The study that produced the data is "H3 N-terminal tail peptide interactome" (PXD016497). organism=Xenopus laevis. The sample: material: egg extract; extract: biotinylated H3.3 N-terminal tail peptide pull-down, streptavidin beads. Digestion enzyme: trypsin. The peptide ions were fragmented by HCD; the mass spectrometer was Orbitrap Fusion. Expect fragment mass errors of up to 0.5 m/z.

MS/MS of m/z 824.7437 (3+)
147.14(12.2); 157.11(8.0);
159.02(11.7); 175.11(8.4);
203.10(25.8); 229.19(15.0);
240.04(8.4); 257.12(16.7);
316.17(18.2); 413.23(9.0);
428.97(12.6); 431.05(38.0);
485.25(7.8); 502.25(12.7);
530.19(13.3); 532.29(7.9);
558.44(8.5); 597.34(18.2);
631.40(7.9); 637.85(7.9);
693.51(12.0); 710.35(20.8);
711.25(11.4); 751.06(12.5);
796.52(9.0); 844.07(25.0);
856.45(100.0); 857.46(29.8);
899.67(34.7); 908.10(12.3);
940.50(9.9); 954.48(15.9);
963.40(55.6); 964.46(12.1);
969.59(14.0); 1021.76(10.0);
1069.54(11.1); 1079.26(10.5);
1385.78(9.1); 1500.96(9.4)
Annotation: 147.14 y1, 631.40 y5, 856.45 y7, 428.97 y7(2+), 969.59 y8, 1385.78 y12, 693.51 y12(2+), 751.06 y13(2+), 844.07 y14(2+), 908.10 y15(2+), 1021.76 y17(2+), 1079.26 y18(2+), 203.10 b2, 316.17 b3, 431.05 b4, 530.19 b5, 413.23 b4-18, 954.48 b8-18, 175.11 a2, 502.25 y4 or a5, 963.40 y16-17(2+) or y16-18(2+), 159.02 W immonium
Peptide: SDLDVQQWDSDDVIPKEELLK
Assignment confidence: 99%
Mods: none
Monoisotopic mass: 2471.2068 Da
Error: +1.0 ppm
Matched intensity: 64%
Backbone bonds with an ion: 12 of 20
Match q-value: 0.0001
Precursor neutral mass: 2471.209 Da
Residues the ladder does not order: S1-D2, S10-V13, P15-K16, E17-L20